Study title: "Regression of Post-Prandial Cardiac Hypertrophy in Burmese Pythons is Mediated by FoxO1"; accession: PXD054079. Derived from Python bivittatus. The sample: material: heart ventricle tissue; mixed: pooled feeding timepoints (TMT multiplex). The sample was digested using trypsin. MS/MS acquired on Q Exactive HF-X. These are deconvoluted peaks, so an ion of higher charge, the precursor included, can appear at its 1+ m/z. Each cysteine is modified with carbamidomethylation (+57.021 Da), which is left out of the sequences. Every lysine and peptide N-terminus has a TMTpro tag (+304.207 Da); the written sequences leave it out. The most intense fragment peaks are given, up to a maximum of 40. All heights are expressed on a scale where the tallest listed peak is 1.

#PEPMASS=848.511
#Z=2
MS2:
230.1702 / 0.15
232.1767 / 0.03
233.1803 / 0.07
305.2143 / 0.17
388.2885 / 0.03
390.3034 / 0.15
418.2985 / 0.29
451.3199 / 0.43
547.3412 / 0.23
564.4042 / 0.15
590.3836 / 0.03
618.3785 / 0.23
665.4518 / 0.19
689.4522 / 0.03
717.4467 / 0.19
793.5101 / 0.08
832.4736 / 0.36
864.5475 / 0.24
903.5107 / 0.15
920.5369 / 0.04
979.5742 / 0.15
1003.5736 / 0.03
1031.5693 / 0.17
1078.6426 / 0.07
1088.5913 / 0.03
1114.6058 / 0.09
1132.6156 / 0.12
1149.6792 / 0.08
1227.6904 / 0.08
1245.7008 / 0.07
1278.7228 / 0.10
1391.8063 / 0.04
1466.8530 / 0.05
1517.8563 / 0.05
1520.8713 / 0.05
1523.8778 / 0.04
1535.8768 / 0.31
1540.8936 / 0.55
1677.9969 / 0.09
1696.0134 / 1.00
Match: IEAVDAQTIK, probability 99%
Modifications: only the fixed ones | Elemental formula: C63[13C]14H132N14[15N]4O23 | Monoisotopic mass: 1695.0064 Da | Explained intensity: 76% | Bonds covered: 9 of 9 | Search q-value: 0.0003 | Protein match: Mitochondrial-processing peptidase subunit beta (PMPCB, A0A9F2KVJ5) | Position in protein: 589-598 | Protein's organism: Python bivittatus | Residues the ladder does not order: none
Ions assigned:
* 1696.01 = precursor
* 451.32 = y1
* 832.47 = b5
* 418.30 = b1
* 864.55 = y5
* 547.34 = b2
* 618.38 = b3
* 665.45 = y3
* 717.45 = b4
* 305.21 = intact tag
* 1031.57 = b7
* 979.57 = y6
* 903.51 = b6
* 390.30 = a1
* 564.40 = y2
* 1132.62 = b8
* 1278.72 = y9
* 1114.61 = b8-18
* 793.51 = y4
* 1227.69 = b9-18
* 1149.68 = y8
* 1245.70 = b9
* 1078.64 = y7
* 689.45 = a4
* 590.38 = a3
* 1003.57 = a7